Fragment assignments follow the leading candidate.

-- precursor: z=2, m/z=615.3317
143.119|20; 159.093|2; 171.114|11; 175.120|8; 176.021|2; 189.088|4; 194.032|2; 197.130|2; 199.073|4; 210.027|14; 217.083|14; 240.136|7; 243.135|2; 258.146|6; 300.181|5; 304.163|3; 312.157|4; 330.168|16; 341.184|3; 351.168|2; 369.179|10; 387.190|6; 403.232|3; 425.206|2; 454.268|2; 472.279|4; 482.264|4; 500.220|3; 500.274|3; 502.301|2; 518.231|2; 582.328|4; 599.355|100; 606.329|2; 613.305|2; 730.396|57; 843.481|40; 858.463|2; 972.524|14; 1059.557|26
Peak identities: 143.119 (a2); 171.114 (b2); 175.120 (y1); 189.088 (internal-SE-28); 197.130 (internal-PV); 199.073 (internal-SE-18); 217.083 (internal-SE); 240.136 (b3-18); 243.135 (internal-EL); 258.146 (b3); 300.181 (y5^2); 304.163 (y2); 312.157 (internal-LSE-18); 330.168 (internal-LSE); 369.179 (b4-18); 387.190 (b4); 403.232 (y3); 472.279 (a5); 482.264 (b5-18); 500.274 (b5); 502.301 (y4); 582.328 (y5-17); 599.355 (y5); 606.329 (p-18^2); 613.305 (b6-18); 730.396 (y6); 843.481 (y7); 972.524 (y8); 1059.557 (y9)
ID: GLSELMPVVER
Probability: 99%
PTMs: none
Theoretical neutral mass: 1228.6486 Da
Bonds covered: 9 of 10
Measured neutral mass: 1228.649 Da
Residues whose order the peaks leave open: G1-L2

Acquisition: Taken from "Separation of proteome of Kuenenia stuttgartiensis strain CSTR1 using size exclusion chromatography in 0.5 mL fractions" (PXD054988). Sample species: Candidatus Kuenenia stuttgartensis. Digest: trypsin. Note that the data were acquired on Orbitrap Fusion with HCD fragmentation.